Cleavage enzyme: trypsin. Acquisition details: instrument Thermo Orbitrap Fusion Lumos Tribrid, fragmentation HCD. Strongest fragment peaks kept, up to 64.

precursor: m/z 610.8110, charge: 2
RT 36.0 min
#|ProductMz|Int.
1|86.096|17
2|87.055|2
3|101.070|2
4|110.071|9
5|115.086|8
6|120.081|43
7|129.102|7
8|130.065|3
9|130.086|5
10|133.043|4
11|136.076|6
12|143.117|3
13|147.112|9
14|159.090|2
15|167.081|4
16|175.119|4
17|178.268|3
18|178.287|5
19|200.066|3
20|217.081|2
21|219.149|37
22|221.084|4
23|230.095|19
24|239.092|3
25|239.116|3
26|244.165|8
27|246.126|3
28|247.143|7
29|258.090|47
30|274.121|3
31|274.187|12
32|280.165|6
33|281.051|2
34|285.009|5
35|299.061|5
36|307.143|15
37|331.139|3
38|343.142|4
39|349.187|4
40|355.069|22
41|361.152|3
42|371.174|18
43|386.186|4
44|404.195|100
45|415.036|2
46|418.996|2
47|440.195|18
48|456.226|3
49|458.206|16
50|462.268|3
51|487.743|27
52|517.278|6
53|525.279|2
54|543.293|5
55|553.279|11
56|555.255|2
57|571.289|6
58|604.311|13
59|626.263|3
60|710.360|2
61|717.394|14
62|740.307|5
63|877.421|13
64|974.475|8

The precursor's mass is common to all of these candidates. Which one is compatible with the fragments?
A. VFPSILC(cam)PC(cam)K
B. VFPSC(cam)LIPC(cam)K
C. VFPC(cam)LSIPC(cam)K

Result: C, VFPC(cam)LSIPC(cam)K. Matches among the b and y ions: 7 for A, 8 for B and 10 for C.

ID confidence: confident
Ions assigned: 86.096: imm L/I, 120.081: imm F, 129.102: y1-H2O, 130.086: y1-NH3, 133.043: imm C(cam), 147.112: y1, 219.149: a2, 230.095: int. PC(cam)-CO, 246.126: int. C(cam)L-CO, 247.143: b2, 258.090: int. PC(cam), 274.121: int. C(cam)L, 307.143: y2, 343.142: int. C(cam)LS-H2O, 361.152: int. C(cam)LS, 371.174: int. PC(cam)L, 386.186: y3-H2O, 404.195: y3, 458.206: int. PC(cam)LS, 487.743: y8++, 517.278: y4, 571.289: int. PC(cam)LSI, 604.311: y5, 717.394: y6, 877.421: y7, 974.475: y8